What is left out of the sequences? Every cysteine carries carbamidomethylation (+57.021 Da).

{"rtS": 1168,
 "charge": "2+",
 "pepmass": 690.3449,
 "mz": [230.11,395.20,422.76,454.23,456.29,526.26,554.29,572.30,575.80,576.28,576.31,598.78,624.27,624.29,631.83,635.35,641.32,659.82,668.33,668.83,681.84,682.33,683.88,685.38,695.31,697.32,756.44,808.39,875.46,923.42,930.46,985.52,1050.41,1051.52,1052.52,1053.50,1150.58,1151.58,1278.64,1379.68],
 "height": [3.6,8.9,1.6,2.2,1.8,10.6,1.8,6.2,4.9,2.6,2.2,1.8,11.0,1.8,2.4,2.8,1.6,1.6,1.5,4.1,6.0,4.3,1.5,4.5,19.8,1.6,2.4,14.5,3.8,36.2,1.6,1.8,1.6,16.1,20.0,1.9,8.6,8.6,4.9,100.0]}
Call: TQVKDLANDGYR
Match probability: 99%
Mass error: -6.4 ppm
Matched intensity: 86%
Bond coverage: 8 of 11
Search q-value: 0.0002
Peptide ends: one end was not made by the enzyme
Fragment assignments: b2 = 230.11, y3 = 395.20, y9^2 = 526.26, b5-18 = 554.29, b5 = 572.30, y10^2 = 575.80, y5 = 624.27, precursor-17^2 = 681.84, b6 = 685.38, y6 = 695.31, y7 = 808.39, y8 = 923.42, y9 = 1051.52, y9 13C = 1052.52, y10 = 1150.58, y10 13C = 1151.58, y11 = 1278.64, precursor = 1379.68

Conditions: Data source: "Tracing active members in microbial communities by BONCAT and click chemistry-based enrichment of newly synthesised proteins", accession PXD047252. Species in the dataset: Saccharomyces cerevisiae and Escherichia coli str. K-12 substr. W3110. Recorded for this sample: extract: newly synthesised protein eluate (amino acid-blocked streptavidin beads). Proteolysis: trypsin. The mass spectrometer was Bruker Daltonics timsTOF series.